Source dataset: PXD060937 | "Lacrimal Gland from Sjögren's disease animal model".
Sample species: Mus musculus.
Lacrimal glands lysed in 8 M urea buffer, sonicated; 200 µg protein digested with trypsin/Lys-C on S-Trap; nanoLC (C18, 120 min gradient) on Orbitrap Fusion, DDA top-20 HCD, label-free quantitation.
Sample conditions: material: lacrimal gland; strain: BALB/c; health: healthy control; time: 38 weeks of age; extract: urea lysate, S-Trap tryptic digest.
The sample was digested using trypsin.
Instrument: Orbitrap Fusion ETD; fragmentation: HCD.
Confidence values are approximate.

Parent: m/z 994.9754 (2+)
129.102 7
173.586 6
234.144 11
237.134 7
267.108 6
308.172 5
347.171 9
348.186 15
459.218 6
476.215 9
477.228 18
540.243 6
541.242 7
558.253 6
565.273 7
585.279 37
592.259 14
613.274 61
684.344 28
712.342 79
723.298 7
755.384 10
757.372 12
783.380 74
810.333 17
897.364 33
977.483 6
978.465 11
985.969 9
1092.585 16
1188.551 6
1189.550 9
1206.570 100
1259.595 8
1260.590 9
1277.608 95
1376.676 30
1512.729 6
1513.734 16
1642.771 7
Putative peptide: FAQEHVAPLVSSMDENSK
Match probability: 99%
Modified residues: none
Chemical formula: C85H133N23O30S
Bond coverage: 12 of 17
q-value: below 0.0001
From protein: Short/branched chain specific acyl-CoA dehydrogenase, mitochondrial (Acadsb, Q9DBL1)
Location: 71-88
Organism: Mus musculus
Precursor neutral mass: 1987.936 Da
Ions assigned: 1206.570 y11 | 1277.608 y12 | 712.342 b6 | 783.380 b7 | 613.274 b5 | 585.279 a5 | 897.364 y8 | 1376.676 y13 | 684.344 a6 | 477.228 y4 | 810.333 y7 | 1092.585 b10 | 1513.734 y14 | 348.186 y3 | 592.259 y5 | 757.372 y14^2+ | 234.144 y2 | 755.384 a7 | 985.969 precursor-H2O^2+ | 476.215 b4 | 347.171 b3 | 1189.550 y11-NH3 | 1260.590 y12-NH3 | 1259.595 y12-H2O | 237.134 internal HV | 1642.771 y15 | 129.102 y1-H2O | 723.298 y6 | 1512.729 b14 | 459.218 y4-H2O | 267.108 internal EH | 1188.551 y11-H2O | 308.172 internal HVA